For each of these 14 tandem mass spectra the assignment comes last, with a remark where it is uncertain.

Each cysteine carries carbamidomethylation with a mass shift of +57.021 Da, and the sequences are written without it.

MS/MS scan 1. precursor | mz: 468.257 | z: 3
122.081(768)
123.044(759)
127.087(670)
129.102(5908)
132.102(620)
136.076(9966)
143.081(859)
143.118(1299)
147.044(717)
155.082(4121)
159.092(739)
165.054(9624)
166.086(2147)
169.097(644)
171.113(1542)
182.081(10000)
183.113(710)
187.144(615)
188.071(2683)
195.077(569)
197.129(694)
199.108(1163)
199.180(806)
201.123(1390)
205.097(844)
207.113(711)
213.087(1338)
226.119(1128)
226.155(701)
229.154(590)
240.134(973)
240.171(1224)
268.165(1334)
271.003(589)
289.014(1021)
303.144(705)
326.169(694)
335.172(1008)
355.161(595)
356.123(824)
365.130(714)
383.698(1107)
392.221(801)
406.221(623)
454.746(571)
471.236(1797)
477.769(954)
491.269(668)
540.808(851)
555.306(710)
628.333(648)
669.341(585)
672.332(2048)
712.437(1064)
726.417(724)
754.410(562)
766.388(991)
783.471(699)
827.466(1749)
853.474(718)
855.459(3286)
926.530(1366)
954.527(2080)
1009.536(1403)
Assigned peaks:
y1+ +Y: 182.08
b2+ +TP: 199.11
b8+: 855.46
b9+ +V: 954.53
b9++: 477.77
a2+: 171.11
a8+: 827.47
a9+: 926.53
internal-PGL: 268.17
immonium Y: 136.08
Candidate sequences: {"TPKKGDEVVPGLY": "fairly high"}
Modified residues: none; Protein match: Succinate dehydrogenase [ubiquinone] flavoprotein subunit, mitochondrial (sdha-1, Q09508); Position in protein: 406-418; Precursor neutral mass: 1401.749 Da; Residues the ladder does not order: T1-P2, K3-V8, P10-L12

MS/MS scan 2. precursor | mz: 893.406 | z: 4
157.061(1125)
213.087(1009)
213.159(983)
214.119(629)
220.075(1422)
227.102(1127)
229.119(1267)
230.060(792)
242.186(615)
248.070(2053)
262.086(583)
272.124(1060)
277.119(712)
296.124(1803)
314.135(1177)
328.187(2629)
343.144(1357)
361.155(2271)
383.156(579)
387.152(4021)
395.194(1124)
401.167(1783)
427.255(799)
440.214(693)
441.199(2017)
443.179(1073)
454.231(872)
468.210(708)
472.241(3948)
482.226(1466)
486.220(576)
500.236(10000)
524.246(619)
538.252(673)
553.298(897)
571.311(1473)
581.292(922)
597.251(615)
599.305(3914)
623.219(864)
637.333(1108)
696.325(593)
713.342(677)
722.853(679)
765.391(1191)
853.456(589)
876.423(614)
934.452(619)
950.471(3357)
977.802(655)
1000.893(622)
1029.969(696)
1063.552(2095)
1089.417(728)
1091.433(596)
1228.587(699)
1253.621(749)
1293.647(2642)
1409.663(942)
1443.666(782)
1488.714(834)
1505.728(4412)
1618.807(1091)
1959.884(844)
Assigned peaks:
y4+: 524.25
y5+ +I: 637.33
y6+ +Q: 765.39
y8+ +GQ: 950.47
y9+ +L: 1063.55
y11+ +TE: 1293.65
y13+ +PD: 1505.73
y14+ +L: 1618.81
b2+ +CS: 248.07
b3+ +L: 361.16
b5+ +M[+15.9949]D: 623.22
y7-NH3+: 876.42
y12-NH3++: 696.33
b2-H2O+: 230.06
b3-H2O+: 343.14
a2+: 220.08
internal-PES-H2O: 296.12
internal-PES: 314.14
internal-PDTE: 443.18
internal-KDDL: 472.24
Candidate sequences: {"CSLM[+15.9949]DPESCEQKDDLKLPDTELGQQIRDAY": "fairly high"}
Modified residues: oxidation on M4; Protein match: Eukaryotic translation initiation factor 5A-2 (iff-2, Q20751); Position in protein: 103-132; Precursor neutral mass: 3569.595 Da; Residues the ladder does not order: C1-S2, M4-D5, P6-K16, P18-D19, T20-E21, G23-Q24, R27-Y30

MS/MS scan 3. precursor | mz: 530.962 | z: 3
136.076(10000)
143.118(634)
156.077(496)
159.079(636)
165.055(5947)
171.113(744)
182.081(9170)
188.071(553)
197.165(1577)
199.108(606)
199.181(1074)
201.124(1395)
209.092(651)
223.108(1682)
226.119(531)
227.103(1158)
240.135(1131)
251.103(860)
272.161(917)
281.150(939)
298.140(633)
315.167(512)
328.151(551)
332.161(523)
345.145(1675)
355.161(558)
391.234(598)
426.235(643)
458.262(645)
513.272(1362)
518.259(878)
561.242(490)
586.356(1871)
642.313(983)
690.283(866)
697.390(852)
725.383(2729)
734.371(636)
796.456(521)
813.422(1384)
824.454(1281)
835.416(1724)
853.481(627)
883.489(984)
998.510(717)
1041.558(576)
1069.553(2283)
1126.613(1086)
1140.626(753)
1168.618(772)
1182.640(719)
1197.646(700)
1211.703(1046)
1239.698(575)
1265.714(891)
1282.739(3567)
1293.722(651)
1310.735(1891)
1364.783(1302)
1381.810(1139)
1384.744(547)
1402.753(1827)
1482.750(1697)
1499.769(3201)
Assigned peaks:
y1+ +Y: 182.08
y2+ +V: 281.15
b4+: 458.26
b5+ +K: 586.36
b8+ +PAE: 883.49
b10+ +KD: 1126.61
b11+ +L: 1239.70
b12+ +A: 1310.74
a11+: 1211.70
a12+: 1282.74
internal-PAE: 298.14
internal-EKPA: 426.24
immonium Y: 136.08
Candidate sequences: {"KISEKPAEKDLAVY": "high"}
Modified residues: none; Protein match: Dolichyl-diphosphooligosaccharide--protein glycosyltransferase subunit 1 (ribo-1, Q9GZH4); Position in protein: 81-94; Precursor neutral mass: 1589.864 Da; Residues the ladder does not order: K1-E4, P6-E8, K9-D10

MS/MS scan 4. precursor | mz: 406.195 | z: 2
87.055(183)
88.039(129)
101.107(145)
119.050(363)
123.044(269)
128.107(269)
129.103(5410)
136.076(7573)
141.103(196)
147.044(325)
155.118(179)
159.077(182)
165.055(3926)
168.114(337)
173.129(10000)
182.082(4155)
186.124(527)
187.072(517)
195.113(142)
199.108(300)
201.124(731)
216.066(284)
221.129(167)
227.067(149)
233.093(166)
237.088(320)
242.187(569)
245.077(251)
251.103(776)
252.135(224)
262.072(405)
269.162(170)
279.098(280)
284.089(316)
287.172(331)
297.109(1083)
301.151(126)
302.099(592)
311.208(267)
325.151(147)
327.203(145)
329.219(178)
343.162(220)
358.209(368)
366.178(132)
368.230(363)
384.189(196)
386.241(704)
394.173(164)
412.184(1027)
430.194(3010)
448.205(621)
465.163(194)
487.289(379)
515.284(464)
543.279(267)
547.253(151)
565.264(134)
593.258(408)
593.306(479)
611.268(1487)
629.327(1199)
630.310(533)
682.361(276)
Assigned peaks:
y1+ +Y: 182.08
y2+ +D: 297.11
y5+ +KGE: 611.27
b2+ +SL: 201.12
b3+ +K: 329.22
b4+ +G: 386.24
b5+ +E: 515.28
b6+ +D: 630.31
y2-H2O+: 279.10
y4-H2O+: 465.16
y5-H2O+: 593.26
b3-H2O+: 311.21
b4-H2O+: 368.23
a2+: 173.13
a5+: 487.29
internal-GE-CO: 159.08
internal-KG: 186.12
internal-GE: 187.07
internal-ED-H2O: 227.07
internal-LK: 242.19
internal-ED: 245.08
internal-GED-H2O: 284.09
internal-GED: 302.10
internal-KGED: 430.19
immonium D: 88.04
immonium K: 101.11
immonium Y: 136.08
Candidate sequences: {"SLKGEDY": "fairly high"}
Modified residues: none; Protein match: Aspartic protease 4 (asp-4, Q21966); Position in protein: 351-357; Precursor neutral mass: 810.375 Da; Residues the ladder does not order: S1-L2

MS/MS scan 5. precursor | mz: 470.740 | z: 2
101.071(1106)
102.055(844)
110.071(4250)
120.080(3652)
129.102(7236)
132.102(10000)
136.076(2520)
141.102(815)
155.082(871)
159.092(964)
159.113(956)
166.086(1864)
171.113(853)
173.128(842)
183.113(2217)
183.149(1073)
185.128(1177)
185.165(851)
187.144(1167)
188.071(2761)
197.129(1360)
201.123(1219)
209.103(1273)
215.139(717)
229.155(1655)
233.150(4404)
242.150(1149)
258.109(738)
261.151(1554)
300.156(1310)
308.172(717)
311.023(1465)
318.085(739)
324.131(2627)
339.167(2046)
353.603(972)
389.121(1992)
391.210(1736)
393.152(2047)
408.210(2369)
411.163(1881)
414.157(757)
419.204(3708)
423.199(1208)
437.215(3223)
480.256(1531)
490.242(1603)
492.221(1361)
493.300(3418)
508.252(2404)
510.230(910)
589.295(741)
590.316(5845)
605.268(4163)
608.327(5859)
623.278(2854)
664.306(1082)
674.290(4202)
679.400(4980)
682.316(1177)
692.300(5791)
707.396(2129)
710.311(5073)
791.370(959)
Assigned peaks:
y1+ +L: 132.10
b3+ +EAV: 300.16
b4+ +H: 437.22
b5+ +A: 508.25
b6+ +D: 623.28
b7+ +S: 710.31
b4-H2O+: 419.20
b5-H2O+: 490.24
b6-H2O+: 605.27
b7-H2O+: 692.30
b8-H2O+: 791.37
a1+: 102.06
a5+: 480.26
a7+: 682.32
internal-AVH: 308.17
internal-HAD: 324.13
internal-HADS: 411.16
internal-VHAD: 423.20
immonium H: 110.07
Candidate sequences: {"EAVHADSVL": "high"}
Modified residues: none; Protein match: RAP domain-containing protein (fask-1, Q17532); Position in protein: 394-402; Precursor neutral mass: 939.465 Da; Residues the ladder does not order: E1-V3

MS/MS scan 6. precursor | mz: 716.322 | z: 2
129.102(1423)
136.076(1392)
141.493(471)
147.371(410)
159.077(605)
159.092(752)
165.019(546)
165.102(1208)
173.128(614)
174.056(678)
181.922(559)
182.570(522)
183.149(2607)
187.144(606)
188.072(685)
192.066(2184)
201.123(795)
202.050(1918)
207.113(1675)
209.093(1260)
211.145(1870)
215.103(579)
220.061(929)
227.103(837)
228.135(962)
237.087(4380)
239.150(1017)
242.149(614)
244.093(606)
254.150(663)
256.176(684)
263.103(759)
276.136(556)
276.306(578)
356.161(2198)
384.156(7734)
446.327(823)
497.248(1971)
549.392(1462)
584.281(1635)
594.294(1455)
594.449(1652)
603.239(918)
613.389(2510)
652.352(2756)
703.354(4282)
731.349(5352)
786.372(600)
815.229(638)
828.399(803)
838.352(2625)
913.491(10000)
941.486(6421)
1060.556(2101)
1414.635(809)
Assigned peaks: no assignments
Candidate sequences: no confident match
Precursor neutral mass: 1430.629 Da

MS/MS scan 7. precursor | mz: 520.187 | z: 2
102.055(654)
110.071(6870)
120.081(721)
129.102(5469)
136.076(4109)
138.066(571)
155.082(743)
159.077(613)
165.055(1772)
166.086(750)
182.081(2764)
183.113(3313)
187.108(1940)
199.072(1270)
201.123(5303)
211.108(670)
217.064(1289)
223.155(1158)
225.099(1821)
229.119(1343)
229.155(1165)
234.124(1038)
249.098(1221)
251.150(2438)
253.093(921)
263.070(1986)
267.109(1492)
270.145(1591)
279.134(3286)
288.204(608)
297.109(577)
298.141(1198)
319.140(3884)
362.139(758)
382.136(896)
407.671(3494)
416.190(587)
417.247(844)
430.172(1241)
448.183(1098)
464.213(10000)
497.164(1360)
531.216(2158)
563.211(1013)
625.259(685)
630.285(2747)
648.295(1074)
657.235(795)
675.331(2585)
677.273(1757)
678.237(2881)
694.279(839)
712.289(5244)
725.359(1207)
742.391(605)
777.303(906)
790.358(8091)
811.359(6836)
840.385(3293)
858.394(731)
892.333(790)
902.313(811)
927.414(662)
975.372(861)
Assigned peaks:
y1+ +Y: 182.08
y2+ +H: 319.14
y3+ +E: 448.18
y4+ +D: 563.21
y5+ +D: 678.24
y6+ +V: 777.30
y7+ +D: 892.33
b2+ +M[+15.9949]D: 263.07
b3+ +V: 362.14
y3-H2O+: 430.17
b2-CH4SO+: 199.07
b3-CH4SO+: 298.14
b6-CH4SO+: 657.24
internal-DEH: 382.14
internal-DDEH: 497.16
immonium E: 102.06
immonium H: 110.07
immonium Y: 136.08
Candidate sequences: {"M[+15.9949]DVDDEHY": "high"}
Modified residues: oxidation on M1; Protein match: Eukaryotic translation initiation factor 3 subunit L (eif-3.L, Q95QW0); Position in protein: 449-456; Precursor neutral mass: 1038.359 Da; Residues the ladder does not order: none

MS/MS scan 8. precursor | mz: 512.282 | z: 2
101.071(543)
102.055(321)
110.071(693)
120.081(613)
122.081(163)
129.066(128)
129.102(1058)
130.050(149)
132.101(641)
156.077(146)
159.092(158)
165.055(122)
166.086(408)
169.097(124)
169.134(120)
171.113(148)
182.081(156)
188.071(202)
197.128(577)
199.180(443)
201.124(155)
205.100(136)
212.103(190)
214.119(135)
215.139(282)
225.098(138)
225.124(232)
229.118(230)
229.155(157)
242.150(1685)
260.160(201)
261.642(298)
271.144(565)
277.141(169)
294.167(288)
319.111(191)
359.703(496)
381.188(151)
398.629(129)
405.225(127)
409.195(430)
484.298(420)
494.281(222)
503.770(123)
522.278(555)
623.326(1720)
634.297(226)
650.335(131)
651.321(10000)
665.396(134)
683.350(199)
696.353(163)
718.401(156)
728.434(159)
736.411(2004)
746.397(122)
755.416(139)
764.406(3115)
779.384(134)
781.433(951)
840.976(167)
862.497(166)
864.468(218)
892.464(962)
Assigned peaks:
y1+ +L: 132.10
y2+ +Q: 260.16
b2+ +HR: 294.17
b3+ +D: 409.20
b4+ +L: 522.28
b4++: 261.64
b5+ +E: 651.32
b6+ +I: 764.41
b7+ +Q: 892.46
y2-H2O+: 242.15
b2-NH3+: 277.14
b5-NH3+: 634.30
b6-H2O+: 746.40
a4+: 494.28
a5+: 623.33
a6+: 736.41
a7+: 864.47
precursor-NH3++: 503.77
internal-DL-CO: 201.12
internal-DL: 229.12
immonium Q: 101.07
immonium E: 102.06
immonium H: 110.07
Candidate sequences: {"HRDLEIQL": "fairly high"}
Modified residues: none; Protein match: Branched-chain-amino-acid aminotransferase, cytosolic (bcat-1, P54688); Position in protein: 47-54; Precursor neutral mass: 1022.549 Da; Residues the ladder does not order: H1-R2

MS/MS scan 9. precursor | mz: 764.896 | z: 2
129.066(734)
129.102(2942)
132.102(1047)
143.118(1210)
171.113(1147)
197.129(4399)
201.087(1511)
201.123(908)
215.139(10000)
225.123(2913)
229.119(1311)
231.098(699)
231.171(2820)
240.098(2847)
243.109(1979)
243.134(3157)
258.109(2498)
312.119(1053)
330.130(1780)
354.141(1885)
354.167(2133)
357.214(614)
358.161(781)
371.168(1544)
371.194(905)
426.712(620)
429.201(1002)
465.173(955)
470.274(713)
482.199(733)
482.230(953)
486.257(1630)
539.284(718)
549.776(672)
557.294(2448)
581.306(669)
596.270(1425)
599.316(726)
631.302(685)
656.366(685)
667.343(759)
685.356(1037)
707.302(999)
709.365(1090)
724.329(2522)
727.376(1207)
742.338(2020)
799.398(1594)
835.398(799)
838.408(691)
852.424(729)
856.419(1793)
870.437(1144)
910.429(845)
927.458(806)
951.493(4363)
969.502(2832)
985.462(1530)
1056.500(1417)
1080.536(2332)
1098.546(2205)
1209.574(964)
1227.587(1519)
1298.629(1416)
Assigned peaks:
y1+ +L: 132.10
y2+ +V: 231.17
b2+ +EI: 243.13
b6+: 742.34
b7+ +K: 870.44
b8+ +V: 969.50
b9+ +E: 1098.55
b9++: 549.78
b10+ +E: 1227.59
b11+ +A: 1298.63
b2-H2O+: 225.12
b3-H2O+: 354.17
b4-H2O+: 482.23
b5-H2O+: 596.27
b6-H2O+: 724.33
b7-H2O+: 852.42
b7-H2O++: 426.71
b8-H2O+: 951.49
b9-H2O+: 1080.54
b10-H2O+: 1209.57
a2+: 215.14
internal-AV-CO: 143.12
internal-AV: 171.11
internal-EA: 201.09
internal-VE-CO: 201.12
internal-VE: 229.12
internal-EQ-H2O: 240.10
internal-QN: 243.11
internal-EQ: 258.11
internal-EEA-H2O: 312.12
internal-EEA: 330.13
internal-KVE: 357.21
internal-VEE: 358.16
internal-QNQ: 371.17
internal-IEQ: 371.19
internal-VEEA: 429.20
internal-NQKV: 470.27
internal-KVEE: 486.26
Candidate sequences: {"EIEQNQKVEEAVL": "high"}
Modified residues: none; Protein match: MICOS complex subunit MIC60-1 (immt-1, Q22505); Position in protein: 436-448; Precursor neutral mass: 1527.777 Da; Residues the ladder does not order: E1-I2, E3-Q6

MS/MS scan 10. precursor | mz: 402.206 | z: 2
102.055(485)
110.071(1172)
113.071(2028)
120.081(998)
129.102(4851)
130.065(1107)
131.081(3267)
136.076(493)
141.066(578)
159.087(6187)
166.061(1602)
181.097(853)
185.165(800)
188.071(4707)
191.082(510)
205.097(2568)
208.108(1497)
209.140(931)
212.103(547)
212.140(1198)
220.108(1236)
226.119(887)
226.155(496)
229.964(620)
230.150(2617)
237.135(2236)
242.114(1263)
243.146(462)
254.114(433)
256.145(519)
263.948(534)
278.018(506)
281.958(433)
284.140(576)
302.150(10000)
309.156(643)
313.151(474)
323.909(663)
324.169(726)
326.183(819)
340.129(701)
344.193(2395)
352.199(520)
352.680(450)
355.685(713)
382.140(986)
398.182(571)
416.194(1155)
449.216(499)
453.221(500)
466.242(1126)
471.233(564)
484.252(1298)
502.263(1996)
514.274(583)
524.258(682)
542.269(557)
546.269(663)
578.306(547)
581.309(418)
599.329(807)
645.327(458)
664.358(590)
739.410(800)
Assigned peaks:
y1+ +W: 205.10
y2+ +P: 302.15
y3+ +N: 416.19
b5+: 502.26
y2-H2O+: 284.14
y3-H2O+: 398.18
b2-H2O+: 141.07
b3-H2O+: 242.11
b5-H2O+: 484.25
b6-H2O+: 581.31
a2+: 131.08
internal-TKN-H2O: 326.18
internal-TKN: 344.19
Candidate sequences: {"GTTKNPW": "fairly high"}
Modified residues: none; Precursor neutral mass: 802.397 Da; Residues the ladder does not order: G1-K4

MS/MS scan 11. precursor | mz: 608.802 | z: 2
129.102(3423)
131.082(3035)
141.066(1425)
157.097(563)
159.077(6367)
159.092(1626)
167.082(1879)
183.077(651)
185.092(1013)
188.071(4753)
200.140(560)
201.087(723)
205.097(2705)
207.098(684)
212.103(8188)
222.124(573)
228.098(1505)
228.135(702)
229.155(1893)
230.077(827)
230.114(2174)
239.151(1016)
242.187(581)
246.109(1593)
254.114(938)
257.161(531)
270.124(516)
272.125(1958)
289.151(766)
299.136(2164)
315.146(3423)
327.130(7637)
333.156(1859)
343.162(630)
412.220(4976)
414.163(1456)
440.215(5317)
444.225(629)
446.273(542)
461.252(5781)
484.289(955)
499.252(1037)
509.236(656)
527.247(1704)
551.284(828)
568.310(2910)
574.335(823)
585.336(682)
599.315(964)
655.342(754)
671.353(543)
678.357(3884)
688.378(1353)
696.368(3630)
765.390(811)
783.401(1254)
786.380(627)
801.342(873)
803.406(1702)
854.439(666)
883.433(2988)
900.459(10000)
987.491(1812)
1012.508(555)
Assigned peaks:
y1+ +W: 205.10
y2+ +Q: 333.16
y3+ +K: 461.25
y4+ +I: 574.34
y5+ +N: 688.38
y6+ +D: 803.41
y7+ +P: 900.46
y8+ +S: 987.49
b2+ +AS: 159.08
b3+ +A: 230.11
b10+: 1012.51
y2-H2O+: 315.15
y3-NH3+: 444.23
y5-NH3+: 671.35
y6-NH3+: 786.38
y7-NH3+: 883.43
b2-H2O+: 141.07
b3-H2O+: 212.10
b4-H2O+: 299.14
a2+: 131.08
internal-SP-CO: 157.10
internal-SP-H2O: 167.08
internal-SP: 185.09
internal-NI-CO: 200.14
internal-SAS-H2O: 228.10
internal-NI: 228.14
internal-DN: 230.08
internal-IK: 242.19
internal-SAS: 246.11
internal-KQ: 257.16
internal-PDN: 327.13
internal-DNI: 343.16
internal-SPDN: 414.16
internal-PDNI: 440.22
internal-NIKQ: 484.29
internal-PDNIK: 568.31
internal-PDNIKQ: 696.37
immonium W: 159.09
Candidate sequences: {"ASASPDNIKQW": "high"}
Modified residues: none; Protein match: Pleiotropic regulator 1 (plrg-1, G5EEL2); Position in protein: 368-378; Precursor neutral mass: 1215.589 Da; Residues the ladder does not order: A1-S2

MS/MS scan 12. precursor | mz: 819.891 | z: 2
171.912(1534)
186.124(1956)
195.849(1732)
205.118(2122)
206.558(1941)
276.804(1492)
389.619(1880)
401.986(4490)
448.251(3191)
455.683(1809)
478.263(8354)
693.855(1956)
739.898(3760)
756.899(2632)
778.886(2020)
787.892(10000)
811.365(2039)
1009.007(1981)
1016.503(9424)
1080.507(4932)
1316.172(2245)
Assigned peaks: no assignments
Candidate sequences: unknown
Precursor neutral mass: 1637.767 Da

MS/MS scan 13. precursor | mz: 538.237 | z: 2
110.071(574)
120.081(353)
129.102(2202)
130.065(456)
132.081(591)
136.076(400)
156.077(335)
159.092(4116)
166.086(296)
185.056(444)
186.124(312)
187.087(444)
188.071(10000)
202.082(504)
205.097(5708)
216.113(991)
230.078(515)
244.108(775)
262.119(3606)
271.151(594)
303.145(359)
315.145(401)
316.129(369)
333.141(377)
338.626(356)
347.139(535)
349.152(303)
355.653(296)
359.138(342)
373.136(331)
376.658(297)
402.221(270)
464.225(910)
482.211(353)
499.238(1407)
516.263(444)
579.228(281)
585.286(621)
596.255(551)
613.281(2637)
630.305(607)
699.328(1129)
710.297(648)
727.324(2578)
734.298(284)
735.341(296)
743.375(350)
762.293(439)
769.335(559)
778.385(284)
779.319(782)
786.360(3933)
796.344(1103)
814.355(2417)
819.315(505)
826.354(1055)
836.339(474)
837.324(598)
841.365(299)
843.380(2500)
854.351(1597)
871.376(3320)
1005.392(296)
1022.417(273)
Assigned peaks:
y1+ +W: 205.10
y2+ +G: 262.12
y3+ +S: 349.15
b3+ +GGR: 271.15
b6+ +GGN: 499.24
b7+ +N: 613.28
b8+ +N: 727.32
b9+ +S: 814.36
b10+ +G: 871.38
y1-H2O+: 187.09
y2-H2O+: 244.11
b6-NH3+: 482.21
b7-NH3+: 596.26
b8-NH3+: 710.30
b8-NH3++: 355.65
b9-H2O+: 796.34
b10-NH3+: 854.35
a7+: 585.29
a8+: 699.33
a9+: 786.36
a10+: 843.38
internal-NS: 202.08
immonium W: 159.09
Candidate sequences: {"GGRGGNNNSGW": "high"}
Modified residues: none; Protein match: RRM domain-containing protein (sqd-1, Q4W5P0); Position in protein: 207-217; Precursor neutral mass: 1074.459 Da; Residues the ladder does not order: G1-R3, G4-N6

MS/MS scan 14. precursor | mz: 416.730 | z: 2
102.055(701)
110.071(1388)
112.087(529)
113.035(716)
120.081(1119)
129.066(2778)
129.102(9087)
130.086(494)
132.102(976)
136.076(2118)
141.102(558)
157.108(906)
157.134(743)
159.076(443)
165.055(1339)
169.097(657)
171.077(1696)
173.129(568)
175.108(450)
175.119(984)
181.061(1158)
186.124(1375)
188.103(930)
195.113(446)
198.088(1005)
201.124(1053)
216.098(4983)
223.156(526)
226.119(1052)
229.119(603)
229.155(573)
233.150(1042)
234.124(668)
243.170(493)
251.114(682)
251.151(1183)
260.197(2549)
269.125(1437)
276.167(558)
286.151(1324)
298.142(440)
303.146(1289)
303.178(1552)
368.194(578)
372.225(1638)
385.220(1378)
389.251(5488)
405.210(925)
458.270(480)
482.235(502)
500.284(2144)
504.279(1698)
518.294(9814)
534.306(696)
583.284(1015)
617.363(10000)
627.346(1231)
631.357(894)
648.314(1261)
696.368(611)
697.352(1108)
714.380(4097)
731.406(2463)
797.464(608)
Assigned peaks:
y1+ +L: 132.10
y2+ +T: 233.15
y3+ +R: 389.25
y4+ +E: 518.29
y5+ +V: 617.36
y6+ +N: 731.41
b2+ +TN: 216.10
y3-NH3+: 372.23
y4-H2O+: 500.28
y6-NH3+: 714.38
b2-H2O+: 198.09
b3-NH3+: 298.14
b5-NH3+: 583.28
a2+: 188.10
internal-VE-CO: 201.12
internal-VE: 229.12
internal-ER: 286.15
internal-VER: 385.22
immonium E: 102.06
immonium R-NH3: 112.09
Candidate sequences: {"TNVERTL": "high"}
Modified residues: none; Protein match: Vitellogenin-6 (vit-6, P18948); Position in protein: 182-188; Precursor neutral mass: 831.445 Da; Residues the ladder does not order: none

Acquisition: The specimen is from Caenorhabditis elegans. The study asks whether the disordered C-terminal domain of the synaptonemal complex protein SYP-4 carries phosphorylation sites that regulate meiotic crossovers in C. elegans. HA-tagged SYP-4 was immunoprecipitated from meiotic nuclei of synchronised young adults (three biological replicates; two trypsin-digested, one chymotrypsin-digested) and analysed for phosphosites. There are no treatment or genotype comparisons. Cleavage enzyme: chymotrypsin.